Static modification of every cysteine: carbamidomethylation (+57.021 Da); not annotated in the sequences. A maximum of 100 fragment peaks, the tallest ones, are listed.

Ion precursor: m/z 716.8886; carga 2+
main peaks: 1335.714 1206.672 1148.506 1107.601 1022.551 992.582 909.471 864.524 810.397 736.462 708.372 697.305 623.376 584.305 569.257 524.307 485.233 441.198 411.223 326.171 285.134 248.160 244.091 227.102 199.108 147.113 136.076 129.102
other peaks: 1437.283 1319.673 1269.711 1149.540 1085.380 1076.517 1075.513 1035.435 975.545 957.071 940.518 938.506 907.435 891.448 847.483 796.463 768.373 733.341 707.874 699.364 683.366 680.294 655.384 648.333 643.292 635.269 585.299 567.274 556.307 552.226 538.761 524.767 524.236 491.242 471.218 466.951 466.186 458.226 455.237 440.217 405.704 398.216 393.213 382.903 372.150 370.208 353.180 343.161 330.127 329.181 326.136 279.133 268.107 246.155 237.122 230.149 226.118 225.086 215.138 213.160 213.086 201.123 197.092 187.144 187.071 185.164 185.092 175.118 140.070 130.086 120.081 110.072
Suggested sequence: PEVDQQIVIYTK
Confidence: very strong, 99%
Other candidates: none close
Molecular formula: C65H105N15O21
Theoretical neutral mass: 1431.7609 Da
Precursor mass error: +1.2 ppm
Intensity explained: 72%
From protein: Tetraspanin-5 (TSPAN5, P62079)
Position in protein: 208-219
Order not shown by the fragments: none
Peak assignments: y1 +K = 147.11, y2 +T = 248.16, y3 +Y = 411.22, y4 +I = 524.31, y5 +V = 623.38, y6 +I = 736.46, y7 +Q = 864.52, y8 +Q = 992.58, y9 +D = 1107.60, y10 +V = 1206.67, y11 +E = 1335.71, b2 +PE = 227.10, b3 +V = 326.17, b4 +D = 441.20, b5 +Q = 569.26, b7 +QI = 810.40, b8 +V = 909.47, b9 +I = 1022.55, y1-H2O = 129.10, y1-NH3 = 130.09, y2-H2O = 230.15, y3-H2O = 393.21, y8-NH3 = 975.55, b5-NH3 = 552.23, b6-NH3 = 680.29, b8-H2O = 891.45, a2 = 199.11, prec-NH3²⁺ = 708.37, int IV-CO = 185.16, int IV = 213.16, int DQ = 244.09, int VDQ = 343.16, int QQI = 370.21, int DQQ = 372.15, int VDQQ = 471.22, int DQQI = 485.23, imm(Y) = 136.08

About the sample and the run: Organism(s): Homo sapiens. Protein digestion was performed with trypsin. Fragmentation was done with HCD.